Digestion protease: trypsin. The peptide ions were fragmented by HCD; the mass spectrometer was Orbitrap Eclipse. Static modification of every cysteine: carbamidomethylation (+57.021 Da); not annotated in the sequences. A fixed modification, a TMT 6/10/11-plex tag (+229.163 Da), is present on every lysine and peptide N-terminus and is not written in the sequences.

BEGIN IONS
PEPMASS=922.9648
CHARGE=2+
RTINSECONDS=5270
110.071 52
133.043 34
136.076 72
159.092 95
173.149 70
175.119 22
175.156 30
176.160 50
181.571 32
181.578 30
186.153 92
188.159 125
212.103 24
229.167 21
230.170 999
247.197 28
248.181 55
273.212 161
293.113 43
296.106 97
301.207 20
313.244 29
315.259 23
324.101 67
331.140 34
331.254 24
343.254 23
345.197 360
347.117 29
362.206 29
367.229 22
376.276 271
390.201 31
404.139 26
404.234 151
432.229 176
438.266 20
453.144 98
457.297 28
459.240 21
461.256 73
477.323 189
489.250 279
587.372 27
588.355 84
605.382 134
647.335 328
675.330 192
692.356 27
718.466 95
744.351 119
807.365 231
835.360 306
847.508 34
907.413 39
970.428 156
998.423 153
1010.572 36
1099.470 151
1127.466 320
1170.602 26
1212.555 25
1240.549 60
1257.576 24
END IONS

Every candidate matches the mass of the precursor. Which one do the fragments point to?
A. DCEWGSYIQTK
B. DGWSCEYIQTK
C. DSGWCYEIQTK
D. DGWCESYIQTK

Best fit: C

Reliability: very high, 99%
Fragment ions:
133.043  immonium C(cam)
136.076  immonium Y
159.092  immonium W
230.170  tag ion
293.113  internal YE
296.106  internal CY-28
324.101  internal CY
331.140  internal SGW
345.197  b1
347.117  internal WC
376.276  y1
404.139  internal GWC
404.234  a2
432.229  b2
453.144  internal CYE
461.256  a3
477.323  y2
489.250  b3
587.372  y3-18
588.355  y3-17
605.382  y3
647.335  a4
675.330  b4
718.466  y4
807.365  a5
835.360  b5
847.508  y5
970.428  a6
998.423  b6
1010.572  y6
1099.470  a7
1127.466  b7
1170.602  y7
1212.555  a8
1240.549  b8